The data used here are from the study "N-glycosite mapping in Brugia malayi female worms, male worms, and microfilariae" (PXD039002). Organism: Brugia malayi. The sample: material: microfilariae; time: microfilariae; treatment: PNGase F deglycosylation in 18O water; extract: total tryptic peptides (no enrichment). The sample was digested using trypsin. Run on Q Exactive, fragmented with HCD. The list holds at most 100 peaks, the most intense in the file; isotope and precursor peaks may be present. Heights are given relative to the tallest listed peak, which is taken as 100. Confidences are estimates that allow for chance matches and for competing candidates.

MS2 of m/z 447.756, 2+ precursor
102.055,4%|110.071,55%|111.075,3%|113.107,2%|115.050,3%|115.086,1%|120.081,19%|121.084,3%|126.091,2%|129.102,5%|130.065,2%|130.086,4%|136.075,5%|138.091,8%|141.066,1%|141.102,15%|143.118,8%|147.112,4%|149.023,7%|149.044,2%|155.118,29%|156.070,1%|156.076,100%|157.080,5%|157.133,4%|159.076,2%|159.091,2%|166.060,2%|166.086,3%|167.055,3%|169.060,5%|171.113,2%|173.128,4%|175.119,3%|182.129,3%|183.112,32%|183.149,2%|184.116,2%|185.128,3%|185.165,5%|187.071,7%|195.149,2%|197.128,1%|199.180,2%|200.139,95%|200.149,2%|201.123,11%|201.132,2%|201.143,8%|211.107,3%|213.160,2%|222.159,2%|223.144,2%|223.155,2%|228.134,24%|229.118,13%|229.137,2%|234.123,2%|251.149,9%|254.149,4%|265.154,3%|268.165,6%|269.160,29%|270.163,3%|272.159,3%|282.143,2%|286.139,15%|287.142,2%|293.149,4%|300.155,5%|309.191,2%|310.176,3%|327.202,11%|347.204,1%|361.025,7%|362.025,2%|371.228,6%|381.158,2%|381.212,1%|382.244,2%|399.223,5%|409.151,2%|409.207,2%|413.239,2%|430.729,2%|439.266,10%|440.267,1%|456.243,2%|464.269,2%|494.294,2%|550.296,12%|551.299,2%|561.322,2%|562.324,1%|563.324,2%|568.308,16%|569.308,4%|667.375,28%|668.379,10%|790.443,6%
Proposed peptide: NLVEGILH 0.99
PTMs: none
Monoisotopic mass: 893.4971 Da
Organism: Brugia malayi
Measured neutral mass: 893.497 Da
Cleavage: one end was not made by the enzyme
Labelled peaks:
156.08	y1
269.16	y2
382.24	y3
439.27	y4
568.31	y5
667.38	y6
228.13	b2
327.20	b3
456.24	b4
251.15	y2-H2O
550.30	y5-H2O
211.11	b2-NH3
309.19	b3-H2O
310.18	b3-NH3
200.14	a2
143.12	int(GI-CO)
159.08	int(EG-CO)
169.06	int(EG-H2O)
171.11	int(GI)
185.17	int(LV-CO)
187.07	int(EG)
201.12	int(VE-CO)
213.16	int(LV)
229.12	int(VE)
282.14	int(EGI-H2O)
286.14	int(VEG)
300.16	int(EGI)
399.22	int(LVEG)
413.24	int(EGIL)
102.06	E immonium
110.07	H immonium
111.08	H immonium iso1
157.08	y1 iso1
229.14	b2 iso1
270.16	y2 iso1
287.14	int(VEG) iso1
440.27	y4 iso1
551.30	y5-H2O iso1
569.31	y5 iso1
668.38	y6 iso1